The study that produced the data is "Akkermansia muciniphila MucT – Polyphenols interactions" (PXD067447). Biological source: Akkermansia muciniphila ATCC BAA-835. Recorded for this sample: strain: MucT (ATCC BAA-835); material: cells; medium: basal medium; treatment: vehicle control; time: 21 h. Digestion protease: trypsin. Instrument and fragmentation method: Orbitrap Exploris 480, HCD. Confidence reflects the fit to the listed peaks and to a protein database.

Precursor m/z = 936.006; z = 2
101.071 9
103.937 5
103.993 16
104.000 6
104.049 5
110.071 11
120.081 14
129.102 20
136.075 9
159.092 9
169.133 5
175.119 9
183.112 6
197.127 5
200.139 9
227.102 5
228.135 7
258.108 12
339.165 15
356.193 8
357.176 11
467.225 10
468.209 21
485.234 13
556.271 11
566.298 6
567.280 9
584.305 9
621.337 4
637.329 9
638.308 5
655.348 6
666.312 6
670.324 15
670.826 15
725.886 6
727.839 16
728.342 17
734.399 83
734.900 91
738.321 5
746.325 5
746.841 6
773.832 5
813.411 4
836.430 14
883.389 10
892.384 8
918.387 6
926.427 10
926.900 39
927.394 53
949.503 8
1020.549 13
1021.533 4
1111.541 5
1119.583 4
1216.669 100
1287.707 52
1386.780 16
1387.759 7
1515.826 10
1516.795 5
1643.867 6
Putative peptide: QVQEVAPVALGIFASGER, probability 0.99
Elemental formula: C83H135N23O26 | Share of listed intensity explained: 44% | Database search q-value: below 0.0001 | Organism: Akkermansia muciniphila | Precursor neutral mass: 1869.997 Da | Order taken from the database: Q1-V2, P7-V8, G11-I12, F13-E17
Fragment matches: 175.119 y1 | 666.312 y6 | 836.430 y8 | 949.503 y9 | 1020.549 y10 | 1216.669 y12 | 1287.707 y13 | 1386.780 y14 | 1515.826 y15 | 1643.867 y16 | 228.135 b2 | 356.193 b3 | 485.234 b4 | 584.305 b5 | 655.348 b6 | 339.165 b3-NH3 | 467.225 b4-H2O | 468.209 b4-NH3 | 566.298 b5-H2O | 567.280 b5-NH3 | 637.329 b6-H2O | 638.308 b6-NH3 | 101.071 a1 | 200.139 a2 | 169.133 internal PV-CO | 197.127 internal PV | 258.108 internal QE | 357.176 internal VQE | 120.081 F immonium